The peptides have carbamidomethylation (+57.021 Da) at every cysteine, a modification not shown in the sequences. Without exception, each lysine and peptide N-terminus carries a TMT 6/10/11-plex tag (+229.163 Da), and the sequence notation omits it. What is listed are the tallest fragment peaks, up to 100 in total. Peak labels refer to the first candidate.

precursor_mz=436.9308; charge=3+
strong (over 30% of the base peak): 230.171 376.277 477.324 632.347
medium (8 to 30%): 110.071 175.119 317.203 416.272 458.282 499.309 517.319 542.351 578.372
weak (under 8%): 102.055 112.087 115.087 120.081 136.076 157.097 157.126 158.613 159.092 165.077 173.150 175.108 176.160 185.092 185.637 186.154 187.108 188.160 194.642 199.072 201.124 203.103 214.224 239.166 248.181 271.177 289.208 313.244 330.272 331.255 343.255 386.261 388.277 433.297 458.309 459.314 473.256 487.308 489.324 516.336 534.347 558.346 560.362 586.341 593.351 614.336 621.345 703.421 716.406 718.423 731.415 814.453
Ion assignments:
ion	m/z
TT-28 internal	175.108
TT-18 internal	185.092
VT internal	201.124
TT internal	203.103
intact tag	230.171
y2^2	239.166
a1	289.208
b1	317.203
y1	376.277
a2	388.277
b2	416.272
y2-18	459.314
y2	477.324
a3	489.324
b3-18	499.309
b3	517.319
y3-18	560.362
y3	578.372
b4-18	614.336
b4	632.347
a5	703.421
b5	731.415
b6-18	814.453
ID: SVTDVTTK, secure
Mods: only the fixed ones; Molecular formula: C51[13C]8H103N11[15N]2O19; Precursor error: +0.3 ppm; Share of listed intensity explained: 68%; Source protein: DnaJ homolog subfamily C member 1 (DNAJC1, Q96KC8); Location: 363-370; Protein's organism: Homo sapiens; Measured neutral mass: 1307.771 Da; Residues whose order the peaks leave open: none

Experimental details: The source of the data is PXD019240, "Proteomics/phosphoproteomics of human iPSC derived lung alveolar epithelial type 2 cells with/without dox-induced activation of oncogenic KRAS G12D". The material is from Homo sapiens. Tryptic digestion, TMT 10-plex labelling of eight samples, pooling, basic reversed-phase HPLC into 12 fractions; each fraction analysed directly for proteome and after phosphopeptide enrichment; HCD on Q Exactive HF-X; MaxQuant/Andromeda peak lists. The sample: strain: iPSC line with NKX2-1 GFP and SFTPC tdTomato reporters; material: iPSC-derived alveolar epithelial type 2 cells; genotype: doxycycline-inducible KRAS G12D in AAVS1; extract: whole proteome; tmt mix: doxycycline vs vehicle. The digest was prepared with trypsin. Instrument = Q Exactive HF-X. Processing: isotope clusters collapsed and converted to charge 1; other peaks left as measured.